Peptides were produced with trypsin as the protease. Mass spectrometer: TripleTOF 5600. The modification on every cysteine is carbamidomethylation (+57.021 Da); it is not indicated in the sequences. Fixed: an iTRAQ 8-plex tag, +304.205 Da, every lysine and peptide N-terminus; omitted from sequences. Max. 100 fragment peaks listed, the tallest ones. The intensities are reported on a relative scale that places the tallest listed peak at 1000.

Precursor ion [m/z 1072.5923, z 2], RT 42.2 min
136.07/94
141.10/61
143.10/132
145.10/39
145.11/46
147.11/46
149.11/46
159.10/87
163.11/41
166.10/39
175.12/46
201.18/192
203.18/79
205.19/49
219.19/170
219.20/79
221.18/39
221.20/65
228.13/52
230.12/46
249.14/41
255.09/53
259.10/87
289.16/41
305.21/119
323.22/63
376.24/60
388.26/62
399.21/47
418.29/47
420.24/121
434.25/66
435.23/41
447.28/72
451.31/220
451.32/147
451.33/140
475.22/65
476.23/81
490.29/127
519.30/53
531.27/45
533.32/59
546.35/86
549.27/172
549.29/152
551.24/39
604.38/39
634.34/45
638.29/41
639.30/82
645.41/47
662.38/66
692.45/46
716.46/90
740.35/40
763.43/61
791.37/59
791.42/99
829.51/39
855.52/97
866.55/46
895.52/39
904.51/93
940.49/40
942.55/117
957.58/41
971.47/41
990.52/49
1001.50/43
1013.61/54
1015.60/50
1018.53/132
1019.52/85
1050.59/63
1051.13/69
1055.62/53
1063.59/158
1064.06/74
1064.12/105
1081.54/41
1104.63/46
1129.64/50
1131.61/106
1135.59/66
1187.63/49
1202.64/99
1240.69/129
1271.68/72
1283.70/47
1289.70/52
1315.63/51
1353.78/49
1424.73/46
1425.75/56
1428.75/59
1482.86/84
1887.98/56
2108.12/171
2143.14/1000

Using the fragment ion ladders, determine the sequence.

Precursor (2+) at m/z 1072.5923: neutral mass 2143.170 Da.

y series | from C-terminus | start H2O + H+ (19.018):
y1 451.32: +432.30 = K(+304.21)
y 855.52: +404.20 = an unread stretch
y 942.55: +87.03 = S
y 1013.61: +71.06 = A
y 1482.86: +469.25 = an unread stretch
The whole peptide (MH+) lies 661.32 above the last y ion, matching an unread stretch

b ladder, starting at 1.007 for a proton, read from the N-terminus:
b1 434.25: +433.24 = E with the terminal +304.21
b2 549.29: +115.04 = D
b3 662.38: +113.09 = L/I
b4 791.42: +129.04 = E
b5 904.51: +113.09 = L/I
b 1289.70: +385.19 = an unread stretch

b 904.51 plus y 1013.61 differs from the neutral mass plus two protons by 227.06 = an unread stretch

Partial sequence: EDLEL[227.06 Da]AS[404.20 Da]K. I and L are not distinguished.

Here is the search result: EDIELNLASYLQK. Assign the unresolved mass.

- NL: calculated 227.127, observed 227.06
- YLQ: calculated 404.206, observed 404.20
Its calculated mass is 2143.199 Da, and the precursor gives 2143.170.

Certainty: 99%
Peaks accounted for: 451.32 is y1, 855.52 is y4, 942.55 is y5, 1013.61 is y6, 1482.86 is y10, 434.25 is b1, 549.29 is b2, 662.38 is b3, 791.42 is b4, 904.51 is b5, 1018.53 is b6, 1131.61 is b7, 1202.64 is b8, 1289.70 is b9, 531.27 is b2-H2O, 1001.50 is b6-NH3, 1271.68 is b9-H2O, 1063.59 is parent-H2O 2+, 1064.12 is parent-NH3 2+, 136.07 is imm(Y), 305.21 is tag ion